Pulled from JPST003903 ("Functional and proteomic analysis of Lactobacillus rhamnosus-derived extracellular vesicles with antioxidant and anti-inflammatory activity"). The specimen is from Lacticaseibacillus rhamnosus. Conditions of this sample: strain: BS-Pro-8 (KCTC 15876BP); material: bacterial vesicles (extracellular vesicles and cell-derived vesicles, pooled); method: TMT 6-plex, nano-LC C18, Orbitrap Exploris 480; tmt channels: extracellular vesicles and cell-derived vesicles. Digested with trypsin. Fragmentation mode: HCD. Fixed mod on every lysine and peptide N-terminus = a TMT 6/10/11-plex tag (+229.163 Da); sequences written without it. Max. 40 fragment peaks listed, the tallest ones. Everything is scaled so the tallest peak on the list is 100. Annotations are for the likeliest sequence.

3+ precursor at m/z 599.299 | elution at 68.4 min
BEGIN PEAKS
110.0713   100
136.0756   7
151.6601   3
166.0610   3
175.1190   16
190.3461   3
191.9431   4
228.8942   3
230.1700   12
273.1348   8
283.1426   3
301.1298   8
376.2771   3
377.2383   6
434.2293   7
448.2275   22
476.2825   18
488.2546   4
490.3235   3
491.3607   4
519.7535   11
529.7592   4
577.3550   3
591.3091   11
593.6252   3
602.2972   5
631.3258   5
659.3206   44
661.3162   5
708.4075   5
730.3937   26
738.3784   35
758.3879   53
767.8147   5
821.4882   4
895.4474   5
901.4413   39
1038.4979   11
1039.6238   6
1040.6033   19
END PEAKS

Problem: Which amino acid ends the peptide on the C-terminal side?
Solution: Arginine, symbol R.

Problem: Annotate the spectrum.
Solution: y1 (175.1190) | y4 (476.2825) | y5 (591.3091) | y6 (738.3784) | y7 (901.4413) | y8 (1038.4979) | y8(2+) (519.7535) | b2 (488.2546) | b3 (602.2972) | b4 (659.3206) | b5 (758.3879) | b6 (895.4474) | b6(2+) (448.2275) | b7(2+) (529.7592) | a4 (631.3258) | a5 (730.3937) | precursor-NH3(3+) (593.6252) | internal HY-CO (273.1348) | internal HY (301.1298) | Imm-H (110.0713) | Imm-Y (136.0756) | intact tag (230.1700)

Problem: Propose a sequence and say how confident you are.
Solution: {"EENGVHYFDTTVR": 0.99}

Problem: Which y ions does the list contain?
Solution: y1, y4, y5, y6, y7 and y8.

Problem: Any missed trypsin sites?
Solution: The peptide contains none.